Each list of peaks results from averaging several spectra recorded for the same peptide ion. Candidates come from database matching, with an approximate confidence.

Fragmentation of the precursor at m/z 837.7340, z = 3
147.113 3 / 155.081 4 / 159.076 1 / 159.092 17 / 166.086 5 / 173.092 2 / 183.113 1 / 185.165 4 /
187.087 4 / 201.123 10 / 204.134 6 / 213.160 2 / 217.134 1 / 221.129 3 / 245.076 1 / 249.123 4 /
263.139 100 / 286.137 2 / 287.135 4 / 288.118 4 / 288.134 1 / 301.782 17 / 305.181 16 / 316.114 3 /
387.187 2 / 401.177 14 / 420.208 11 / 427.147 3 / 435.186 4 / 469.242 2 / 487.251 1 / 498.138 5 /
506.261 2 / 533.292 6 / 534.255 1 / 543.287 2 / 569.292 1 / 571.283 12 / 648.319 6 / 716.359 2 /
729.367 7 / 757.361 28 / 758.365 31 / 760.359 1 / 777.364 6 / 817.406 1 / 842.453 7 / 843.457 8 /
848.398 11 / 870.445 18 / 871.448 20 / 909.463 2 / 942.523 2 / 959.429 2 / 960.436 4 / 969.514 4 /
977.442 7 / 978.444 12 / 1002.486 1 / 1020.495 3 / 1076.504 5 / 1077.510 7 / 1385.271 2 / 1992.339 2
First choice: ATS[+79.9663]ARRENGLWIVEAEDIDTGK
Estimated probability: 0.80
Other candidates: AT[+79.9663]SARRENGLWIVEAEDIDTGK - 0.20
Too few site-determining ions to place the modification firmly.
Organism: Escherichia coli
Peak annotations (best match):
147.113 3 <y1> / 155.081 4 <b2-H2O> / 159.076 1 <none> / 159.092 17 <Imm-W> / 166.086 5 <none> / 173.092 2 <b2> / 183.113 1 <none> / 185.165 4 <none> /
187.087 4 <none> / 201.123 10 <none> / 204.134 6 <y2> / 213.160 2 <none> / 217.134 1 <none> / 221.129 3 <none> / 245.076 1 <none> / 249.123 4 <none> /
263.139 100 <none> / 286.137 2 <none> / 287.135 4 <none> / 288.118 4 <none> / 288.134 1 <none> / 301.782 17 <none> / 305.181 16 <y3> / 316.114 3 <int(AED)> /
387.187 2 <int(IDTG)> / 401.177 14 <none> / 420.208 11 <y4> / 427.147 3 <none> / 435.186 4 <none> / 469.242 2 <none> / 487.251 1 <none> / 498.138 5 <none> /
506.261 2 <none> / 533.292 6 <y5> / 534.255 1 <none> / 543.287 2 <none> / 569.292 1 <none> / 571.283 12 <none> / 648.319 6 <y6> / 716.359 2 <none> /
729.367 7 <none> / 757.361 28 <none> / 758.365 31 <none> / 760.359 1 <none> / 777.364 6 <y7> / 817.406 1 <none> / 842.453 7 <none> / 843.457 8 <none> /
848.398 11 <y8> / 870.445 18 <none> / 871.448 20 <none> / 909.463 2 <none> / 942.523 2 <none> / 959.429 2 <y9-H2O> / 960.436 4 <none> / 969.514 4 <none> /
977.442 7 <y9> / 978.444 12 <none> / 1002.486 1 <none> / 1020.495 3 <none> / 1076.504 5 <y10> / 1077.510 7 <y10 13C> / 1385.271 2 <none> / 1992.339 2 <none>

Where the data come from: Species: Escherichia coli. Fragmentation was done with HCD.